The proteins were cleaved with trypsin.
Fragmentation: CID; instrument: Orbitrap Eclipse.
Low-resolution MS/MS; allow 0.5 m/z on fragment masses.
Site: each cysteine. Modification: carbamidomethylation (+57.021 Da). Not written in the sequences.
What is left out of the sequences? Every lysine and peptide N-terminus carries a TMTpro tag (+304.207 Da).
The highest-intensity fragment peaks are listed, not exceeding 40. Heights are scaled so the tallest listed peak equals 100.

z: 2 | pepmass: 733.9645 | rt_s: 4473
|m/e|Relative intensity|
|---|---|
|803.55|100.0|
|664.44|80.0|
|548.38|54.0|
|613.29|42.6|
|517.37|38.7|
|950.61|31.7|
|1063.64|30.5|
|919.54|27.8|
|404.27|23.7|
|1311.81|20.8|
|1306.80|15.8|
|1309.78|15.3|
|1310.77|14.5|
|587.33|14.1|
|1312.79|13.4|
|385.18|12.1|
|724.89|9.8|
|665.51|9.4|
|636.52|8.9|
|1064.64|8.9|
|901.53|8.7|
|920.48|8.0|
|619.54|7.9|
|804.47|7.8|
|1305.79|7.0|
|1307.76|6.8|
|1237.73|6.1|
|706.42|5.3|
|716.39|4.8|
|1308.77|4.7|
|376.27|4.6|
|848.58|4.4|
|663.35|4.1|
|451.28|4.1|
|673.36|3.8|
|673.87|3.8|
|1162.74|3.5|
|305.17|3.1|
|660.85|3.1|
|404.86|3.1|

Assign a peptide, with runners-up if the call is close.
{"VLFPSAPK": "confident, 99%"}

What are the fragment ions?
376.27 a1; 404.27 b1; 451.28 y1; 517.37 b2; 548.38 y2; 619.54 y3; 636.52 a3; 664.44 b3; 665.51 b3 M+1; 706.42 y4; 724.89 prec-H2O++; 803.55 y5; 804.47 y5 M+1; 848.58 b5; 901.53 b6-H2O; 919.54 b6; 920.48 b6 M+1; 950.61 y6; 1063.64 y7; 1064.64 y7 M+1

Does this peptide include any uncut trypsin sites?
Zero.

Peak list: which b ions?
b1, b2, b3, b5 and b6.